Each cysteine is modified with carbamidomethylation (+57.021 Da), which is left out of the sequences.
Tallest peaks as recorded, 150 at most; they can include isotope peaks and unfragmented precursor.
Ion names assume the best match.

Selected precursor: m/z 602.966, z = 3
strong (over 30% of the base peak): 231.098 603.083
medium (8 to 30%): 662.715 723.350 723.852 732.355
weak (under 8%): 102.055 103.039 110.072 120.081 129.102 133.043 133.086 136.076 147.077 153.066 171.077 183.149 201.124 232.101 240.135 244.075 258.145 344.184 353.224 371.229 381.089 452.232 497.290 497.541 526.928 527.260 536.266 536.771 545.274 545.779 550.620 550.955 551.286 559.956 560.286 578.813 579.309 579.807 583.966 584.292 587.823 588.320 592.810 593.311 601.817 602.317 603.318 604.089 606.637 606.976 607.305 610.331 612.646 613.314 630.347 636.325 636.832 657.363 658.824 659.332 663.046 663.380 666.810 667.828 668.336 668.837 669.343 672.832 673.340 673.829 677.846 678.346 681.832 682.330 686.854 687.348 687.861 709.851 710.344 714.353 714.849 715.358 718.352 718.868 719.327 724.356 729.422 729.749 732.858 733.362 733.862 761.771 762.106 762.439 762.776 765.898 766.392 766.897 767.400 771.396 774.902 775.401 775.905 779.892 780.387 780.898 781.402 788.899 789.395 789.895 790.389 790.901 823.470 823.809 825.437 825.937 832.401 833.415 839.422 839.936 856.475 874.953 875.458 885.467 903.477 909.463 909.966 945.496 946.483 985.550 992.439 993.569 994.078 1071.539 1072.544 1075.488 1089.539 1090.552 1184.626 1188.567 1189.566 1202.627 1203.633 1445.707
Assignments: {"231.098": "y2 +PD", "344.184": "y3 +L", "718.352": "y6 +ICT", "839.422": "y14(2+)", "258.145": "b2 +EK", "371.229": "b3 +L", "903.477": "b7", "1089.539": "b9 +AD", "545.274": "b9(2+)", "1202.627": "b10 +I", "681.832": "b11(2+) +C", "732.355": "b12(2+) +T", "788.899": "b13(2+) +L", "240.135": "b2-H2O", "353.224": "b3-H2O", "885.467": "b7-H2O", "1071.539": "b9-H2O", "536.266": "b9-H2O(2+)", "1184.626": "b10-H2O", "592.810": "b10-H2O(2+)", "672.832": "b11-H2O(2+)", "1445.707": "b12-H2O", "723.350": "b12-H2O(2+)", "779.892": "b13-H2O(2+)", "780.387": "b13-NH3(2+)", "102.055": "a1", "110.072": "imm H", "120.081": "imm F", "133.043": "imm C(cam)", "232.101": "y2 M+1", "536.771": "b9-H2O(2+) M+1", "545.779": "b9(2+) M+1", "593.311": "b10-H2O(2+) M+1", "673.340": "b11-H2O(2+) M+1", "682.330": "b11(2+) M+1", "723.852": "b12-H2O(2+) M+1", "724.356": "b12-H2O(2+) M+2", "732.858": "b12(2+) M+1", "733.362": "b12(2+) M+2", "733.862": "b12(2+) M+3", "789.395": "b13(2+) M+1", "789.895": "b13(2+) M+2", "790.389": "b13(2+) M+3", "1072.544": "b9-H2O M+1", "1203.633": "b10 M+1"}
Interpretation: EKLFTFHADICTLPD
Confidence: very strong
Explained intensity: 43%; Bonds covered: 9 of 14; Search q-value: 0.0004; Organism: Bos taurus; Measured neutral mass: 1805.876 Da; Stretches of unproven order: F4-H7, A8-D9, P14-D15

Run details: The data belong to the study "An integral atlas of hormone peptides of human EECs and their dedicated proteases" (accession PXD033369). Sample from Homo sapiens. Human ileum-derived organoids with doxycycline-inducible NEUROG3 were differentiated into enteroendocrine cells to study prohormone processing. CRISPR-Cas9 knockouts of hormone-processing proteases (PCSK1, PCSK2, PCSK1/PCSK2, CPE, CPB1 and others) were compared with parental and wild-type sibling clones by peptidomics of intracellular lysates and stimulated secretomes, in technical triplicates. Experimental condition: genotype: wild type. Prep note: protease digestion skipped. Analysis was carried out on Orbitrap Exploris 480.